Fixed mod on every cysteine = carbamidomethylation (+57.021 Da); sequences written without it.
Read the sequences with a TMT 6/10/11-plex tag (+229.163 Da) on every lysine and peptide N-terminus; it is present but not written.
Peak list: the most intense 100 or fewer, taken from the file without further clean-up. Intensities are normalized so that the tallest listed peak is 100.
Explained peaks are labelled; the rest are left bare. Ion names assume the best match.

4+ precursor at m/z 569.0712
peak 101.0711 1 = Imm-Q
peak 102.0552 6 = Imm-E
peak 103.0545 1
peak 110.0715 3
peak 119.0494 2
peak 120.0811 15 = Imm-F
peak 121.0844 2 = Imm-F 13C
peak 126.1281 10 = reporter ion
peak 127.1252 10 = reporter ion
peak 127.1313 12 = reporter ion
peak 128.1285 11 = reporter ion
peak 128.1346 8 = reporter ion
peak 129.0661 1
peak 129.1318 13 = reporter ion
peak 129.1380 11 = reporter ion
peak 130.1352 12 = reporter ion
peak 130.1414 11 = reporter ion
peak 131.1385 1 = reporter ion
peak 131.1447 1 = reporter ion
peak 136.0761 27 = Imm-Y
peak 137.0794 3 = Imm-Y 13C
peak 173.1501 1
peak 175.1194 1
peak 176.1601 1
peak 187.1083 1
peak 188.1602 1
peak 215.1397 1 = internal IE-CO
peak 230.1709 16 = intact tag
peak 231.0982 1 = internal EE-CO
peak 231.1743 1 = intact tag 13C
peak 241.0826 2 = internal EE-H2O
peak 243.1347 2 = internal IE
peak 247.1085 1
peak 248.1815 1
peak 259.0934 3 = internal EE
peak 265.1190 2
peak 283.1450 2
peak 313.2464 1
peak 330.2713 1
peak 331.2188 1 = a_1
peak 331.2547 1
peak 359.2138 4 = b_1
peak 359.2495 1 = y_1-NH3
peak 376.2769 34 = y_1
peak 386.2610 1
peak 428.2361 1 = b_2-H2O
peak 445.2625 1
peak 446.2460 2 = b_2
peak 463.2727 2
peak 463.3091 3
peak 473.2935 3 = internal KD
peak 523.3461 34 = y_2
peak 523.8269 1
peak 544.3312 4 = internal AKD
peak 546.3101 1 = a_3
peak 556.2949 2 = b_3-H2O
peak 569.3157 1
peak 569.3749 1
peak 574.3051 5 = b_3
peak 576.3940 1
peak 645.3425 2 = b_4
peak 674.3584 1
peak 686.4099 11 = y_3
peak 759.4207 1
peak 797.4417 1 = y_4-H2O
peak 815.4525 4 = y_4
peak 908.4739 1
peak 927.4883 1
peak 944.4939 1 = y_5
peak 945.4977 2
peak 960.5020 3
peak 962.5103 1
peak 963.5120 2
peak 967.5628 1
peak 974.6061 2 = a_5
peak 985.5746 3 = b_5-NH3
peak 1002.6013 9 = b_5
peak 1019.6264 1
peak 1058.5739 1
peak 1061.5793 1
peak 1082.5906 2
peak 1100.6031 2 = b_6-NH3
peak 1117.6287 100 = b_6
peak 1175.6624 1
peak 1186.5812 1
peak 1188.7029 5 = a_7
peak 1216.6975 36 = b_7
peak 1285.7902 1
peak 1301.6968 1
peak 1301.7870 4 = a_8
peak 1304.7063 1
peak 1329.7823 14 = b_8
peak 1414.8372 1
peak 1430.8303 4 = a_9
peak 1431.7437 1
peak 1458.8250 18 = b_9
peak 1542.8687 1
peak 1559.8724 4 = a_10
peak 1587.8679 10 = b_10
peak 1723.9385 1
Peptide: ESQAKDVIEEYFK
P(correct): 0.99
Modified residues: only the fixed ones
Chemical formula: C95[13C]12H168N19[15N]3O31
Precursor error: -0.1 ppm
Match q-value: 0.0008
Measured neutral mass: 2272.256 Da
Residues whose order the peaks leave open: none

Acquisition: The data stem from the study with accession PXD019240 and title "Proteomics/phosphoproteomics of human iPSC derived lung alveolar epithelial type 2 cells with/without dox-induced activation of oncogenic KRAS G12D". The analysed material came from Homo sapiens. Recorded for this sample: strain: iPSC line with NKX2-1 GFP and SFTPC tdTomato reporters; material: iPSC-derived alveolar epithelial type 2 cells; genotype: doxycycline-inducible KRAS G12D in AAVS1; extract: whole proteome; tmt mix: doxycycline vs vehicle. Proteolysis: trypsin. MS used: Q Exactive HF-X. Peaks come from MaxQuant's processed lists, in which most multiply charged fragments are given as 1+.